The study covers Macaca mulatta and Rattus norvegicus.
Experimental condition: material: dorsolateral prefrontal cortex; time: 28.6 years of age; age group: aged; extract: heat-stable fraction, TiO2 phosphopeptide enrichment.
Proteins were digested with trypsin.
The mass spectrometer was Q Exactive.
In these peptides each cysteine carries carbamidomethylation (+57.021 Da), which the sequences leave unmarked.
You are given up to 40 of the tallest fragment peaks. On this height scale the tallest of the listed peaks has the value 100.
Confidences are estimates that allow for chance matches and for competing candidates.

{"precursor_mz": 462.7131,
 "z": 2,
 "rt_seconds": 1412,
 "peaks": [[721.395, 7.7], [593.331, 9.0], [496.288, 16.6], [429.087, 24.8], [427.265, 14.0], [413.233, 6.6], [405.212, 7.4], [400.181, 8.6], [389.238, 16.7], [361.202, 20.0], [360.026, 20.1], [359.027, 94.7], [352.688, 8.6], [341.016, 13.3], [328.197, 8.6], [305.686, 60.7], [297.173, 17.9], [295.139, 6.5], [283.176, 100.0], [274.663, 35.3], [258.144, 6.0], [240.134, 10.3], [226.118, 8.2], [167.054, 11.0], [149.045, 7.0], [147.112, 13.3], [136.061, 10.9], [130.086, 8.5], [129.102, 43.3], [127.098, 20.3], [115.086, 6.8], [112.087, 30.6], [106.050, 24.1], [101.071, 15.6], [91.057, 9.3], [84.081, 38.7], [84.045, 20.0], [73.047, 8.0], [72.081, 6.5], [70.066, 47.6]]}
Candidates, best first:
- KAQVS[Phospho]PQS	99%
Mods: phosphorylation on S5
Formula: C35H62N11O16P
Precursor error: +0.3 ppm
Intensity explained: 30%
Cleavages seen: 3 of 7
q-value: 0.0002
Neutral mass: 923.412 Da
Annotation: 106.05 -> y1; 328.20 -> b3; 427.27 -> b4; 400.18 -> y4-H3PO4; 496.29 -> b5-H3PO4; 593.33 -> b6-H3PO4; 297.17 -> b6-H3PO4^2+; 721.40 -> b7-H3PO4; 361.20 -> b7-H3PO4^2+; 70.07 -> Imm-P; 72.08 -> Imm-V; 84.05 -> Imm-Q-NH3; 84.08 -> Imm-K-NH3; 101.07 -> Imm-Q